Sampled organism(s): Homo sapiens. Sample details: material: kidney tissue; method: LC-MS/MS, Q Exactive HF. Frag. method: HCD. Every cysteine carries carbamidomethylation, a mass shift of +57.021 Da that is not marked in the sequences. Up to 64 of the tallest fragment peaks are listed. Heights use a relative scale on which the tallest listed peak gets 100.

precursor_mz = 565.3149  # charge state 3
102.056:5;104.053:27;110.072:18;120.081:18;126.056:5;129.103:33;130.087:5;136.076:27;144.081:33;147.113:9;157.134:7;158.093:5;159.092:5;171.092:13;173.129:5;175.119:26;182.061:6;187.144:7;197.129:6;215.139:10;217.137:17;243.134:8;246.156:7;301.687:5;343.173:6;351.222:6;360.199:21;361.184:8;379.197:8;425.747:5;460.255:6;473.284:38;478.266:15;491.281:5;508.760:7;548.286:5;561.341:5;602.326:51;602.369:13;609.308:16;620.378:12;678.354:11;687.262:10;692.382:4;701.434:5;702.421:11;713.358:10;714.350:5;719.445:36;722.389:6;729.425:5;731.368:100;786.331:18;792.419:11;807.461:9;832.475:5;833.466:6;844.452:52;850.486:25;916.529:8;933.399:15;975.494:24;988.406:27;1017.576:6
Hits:
1. KLPPPSVMIEEINAR - 99%
Mods: none | Chemical formula: C75H128N20O22S | Precursor error: -0.2 ppm | Share of listed intensity explained: 60% | Taxon: Homo sapiens
Peaks accounted for: 102.06 -> imm. E | 104.05 -> imm. M | 158.09 -> y1-NH3 | 175.12 -> y1 | 215.14 -> int IE-CO | 243.13 -> int IE | 246.16 -> y2 | 301.69 -> b6-H2O^2 | 343.17 -> y3-NH3 | 351.22 -> b7-H2O^2 | 360.20 -> y3 | 379.20 -> int PPPS | 425.75 -> b8^2 | 473.28 -> y4 | 478.27 -> int PPPSV | 602.33 -> y5 | 602.37 -> b6-H2O | 609.31 -> int PPPSVM | 620.38 -> b6 | 678.35 -> y12^2 | 701.43 -> b7-H2O | 702.42 -> b7-NH3 | 713.36 -> y6-H2O | 719.45 -> b7 | 731.37 -> y6 | 832.48 -> b8-H2O | 833.47 -> b8-NH3 | 844.45 -> y7 | 850.49 -> b8 | 975.49 -> y8